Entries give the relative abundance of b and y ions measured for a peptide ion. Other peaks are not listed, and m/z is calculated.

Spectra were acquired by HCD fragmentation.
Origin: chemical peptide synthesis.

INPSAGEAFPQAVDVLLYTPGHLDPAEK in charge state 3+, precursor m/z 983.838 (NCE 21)
147.113:3 y1+
228.134:34 b2+
325.187:4 b3+
412.219:7 b4+
444.245:34 y4+
482.248:4 y9++
483.256:16 b5+
532.772:3 y10++
540.278:7 b6+
559.272:3 y5+
614.304:3 y11++
669.320:16 b7+
670.846:3 y12++
672.356:1 y6+
727.388:1 y13++
740.357:22 b8+
834.436:2 y15++
866.437:3 y8+
883.970:2 y16++
887.426:33 b9+
919.488:3 y17++
963.489:25 y9+
983.518:78 y18++
1032.044:100 y19++
1064.537:16 y10+
1105.578:51 y20++
1139.579:2 b22++
1141.097:41 y21++
1205.618:14 y22++
1227.600:12 y11+
1234.129:69 y23++
1253.634:6 b24++
1269.647:21 y24++
1313.163:11 y25++
1340.684:5 y12+
1361.690:32 y26++
1453.769:3 y13+
1496.738:1 b15+

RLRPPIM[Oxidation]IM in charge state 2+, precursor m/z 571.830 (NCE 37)
150.058:99 y1+
263.142:73 y2+
367.245:100 b6++
426.294:74 b3+
440.763:45 b7++
717.367:46 y6+
986.553:31 y8+

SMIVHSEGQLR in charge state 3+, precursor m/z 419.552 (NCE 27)
175.119:8 y1+
219.080:11 b2+
413.712:100 y7++
463.246:26 y8++
473.283:10 y4+
519.788:43 y9++
585.308:12 y10++
602.326:11 y5+
689.358:61 y6+
826.417:27 y7+
925.485:8 y8+